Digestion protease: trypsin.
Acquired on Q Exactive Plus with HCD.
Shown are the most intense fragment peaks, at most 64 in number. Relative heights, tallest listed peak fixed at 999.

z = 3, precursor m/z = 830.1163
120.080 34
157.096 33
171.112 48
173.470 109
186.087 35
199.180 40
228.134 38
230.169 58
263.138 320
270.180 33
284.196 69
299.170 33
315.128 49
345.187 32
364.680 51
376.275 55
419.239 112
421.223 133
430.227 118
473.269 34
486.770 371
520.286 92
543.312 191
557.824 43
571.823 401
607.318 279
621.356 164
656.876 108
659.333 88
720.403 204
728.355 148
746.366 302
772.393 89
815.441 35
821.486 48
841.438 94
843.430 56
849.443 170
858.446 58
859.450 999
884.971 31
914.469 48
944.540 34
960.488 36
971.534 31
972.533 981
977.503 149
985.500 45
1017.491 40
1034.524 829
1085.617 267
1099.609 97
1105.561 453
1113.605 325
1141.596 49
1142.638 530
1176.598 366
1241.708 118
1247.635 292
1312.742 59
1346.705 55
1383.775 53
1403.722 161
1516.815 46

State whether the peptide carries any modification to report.
Yes. Modification entry: a TMT 6/10/11-plex tag on the N-terminus.

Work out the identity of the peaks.
120.080 [imm F] | 157.096 [int(GV)] | 171.112 [int(IG)] | 186.087 [int(GQ)] | 228.134 [int(GVA)] | 230.169 [whole tag] | 263.138 [y2] | 270.180 [int(IGV)] | 284.196 [int(IIG)] | 299.170 [int(GVAA)] | 315.128 [int(GQE)] | 345.187 [int(STR)] | 419.239 [y3] | 473.269 [b2] | 520.286 [y4] | 607.318 [y5] | 659.333 [b4] | 720.403 [y6] | 728.355 [b5-H2O] | 746.366 [b5] | 841.438 [b6-H2O] | 849.443 [y7] | 859.450 [b6] | 944.540 [a7] | 972.533 [b7] | 977.503 [y8] | 1017.491 [y9-NH3] | 1034.524 [y9] | 1085.617 [b8] | 1105.561 [y10] | 1113.605 [b20++] | 1142.638 [b9] | 1176.598 [y11] | 1241.708 [b10] | 1247.635 [y12] | 1312.742 [b11] | 1346.705 [y13] | 1383.775 [b12] | 1403.722 [y14] | 1516.815 [y15]

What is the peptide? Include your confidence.
[TMT6plex]-GWGESIIIGVAAAGQEISTRPF
Certainty: 0.99

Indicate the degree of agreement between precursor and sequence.
Theoretical m/z 830.1181; mass error -2.2 ppm.